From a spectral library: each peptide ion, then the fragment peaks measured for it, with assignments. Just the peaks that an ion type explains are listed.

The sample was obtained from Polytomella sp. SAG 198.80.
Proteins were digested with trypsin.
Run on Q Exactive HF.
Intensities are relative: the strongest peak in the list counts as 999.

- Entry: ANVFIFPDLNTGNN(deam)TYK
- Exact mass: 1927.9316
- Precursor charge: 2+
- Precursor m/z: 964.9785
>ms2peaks
ion at 186.087, 82 b2
ion at 247.144, 24 internal VF
ion at 261.159, 21 internal FI
ion at 285.156, 167 b3
ion at 404.229, 53 a4
ion at 411.224, 53 y3
ion at 432.224, 107 b4
ion at 440.214, 33 internal PDLN
ion at 526.250, 87 y4
ion at 528.283, 30 b5-NH3
ion at 545.310, 30 b5
ion at 619.289, 31 y11^2+
ion at 640.292, 55 y5
ion at 679.301, 21 y6-H2O
ion at 697.313, 156 y6
ion at 780.353, 149 y7-H2O
ion at 798.364, 160 y7
ion at 895.383, 38 y8-NH3
ion at 912.412, 147 y8
ion at 1007.471, 71 y9-H2O
ion at 1025.490, 194 y9
ion at 1140.511, 160 y10
ion at 1219.552, 245 y11-H2O
ion at 1237.568, 999 y11
ion at 1384.641, 588 y12
//
Assignment confidence: very likely

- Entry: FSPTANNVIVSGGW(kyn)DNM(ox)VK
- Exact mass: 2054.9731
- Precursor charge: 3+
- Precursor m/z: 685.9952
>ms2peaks
ion at 120.080, 137 immonium F
ion at 129.102, 144 y1-H2O
ion at 147.112, 126 y1
ion at 498.229, 235 internal PTANN
ion at 507.257, 112 y4
ion at 558.281, 112 y5-CH4SO
ion at 597.296, 583 internal PTANNV
ion at 622.277, 183 y5
ion at 715.300, 248 b7-NH3
ion at 732.324, 481 b7
ion at 812.362, 330 y6
ion at 814.370, 172 b8-NH3
ion at 831.389, 337 b8
ion at 862.402, 294 y8-CH4SO
ion at 869.370, 252 y7
ion at 926.401, 793 y8
ion at 949.429, 902 y9-CH4SO
ion at 1013.428, 999 y9
ion at 1112.492, 670 y10
//
Assignment confidence: very likely